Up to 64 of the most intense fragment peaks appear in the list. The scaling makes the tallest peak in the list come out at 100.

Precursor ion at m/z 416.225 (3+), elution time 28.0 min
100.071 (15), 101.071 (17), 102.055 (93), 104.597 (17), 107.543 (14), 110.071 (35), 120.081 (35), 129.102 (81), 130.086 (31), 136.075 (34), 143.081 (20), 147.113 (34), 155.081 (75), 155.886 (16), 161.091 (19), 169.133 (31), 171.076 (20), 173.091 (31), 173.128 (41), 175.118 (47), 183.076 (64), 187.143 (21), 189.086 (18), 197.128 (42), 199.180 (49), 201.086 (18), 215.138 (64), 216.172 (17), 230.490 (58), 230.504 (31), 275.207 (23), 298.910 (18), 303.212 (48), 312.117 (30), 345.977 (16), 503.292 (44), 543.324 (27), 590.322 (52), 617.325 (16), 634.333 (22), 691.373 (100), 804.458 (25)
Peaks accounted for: a1 102.055 | a2 173.091 | y1 175.118 | b2-H2O 183.076 | b2 201.086 | y2 303.212 | b3-H2O 312.117 | y4 503.292 | y5 590.322 | y6 691.373 | y7 804.458
Candidates:
#1 EAELLTSAEKR (prob. 0.99)
Mods: none
Formula: C52H91N15O20
Calculated monoisotopic mass: 1245.6565 Da
Explained intensity: 37%
Bonds covered: 7 of 10
From protein: Mitotic checkpoint serine/threonine-protein kinase BUB1 beta (BUB1B, O60566)
Species: Homo sapiens
Residues whose order the peaks leave open: E1-A2, E3-L4, A8-E9

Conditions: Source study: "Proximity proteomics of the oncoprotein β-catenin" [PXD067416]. Sample species: Homo sapiens. Sample details: strain: HEK293T; material: cells, streptavidin pull-down of biotinylated proteins; treatment: biotin; dose: 500 µM biotin; time: 0.5 h biotin labelling; medium: DMEM with 10% fetal bovine serum. Digestion of the proteins employed trypsin. The peptide ions were fragmented by HCD; the mass spectrometer was LTQ Orbitrap Velos.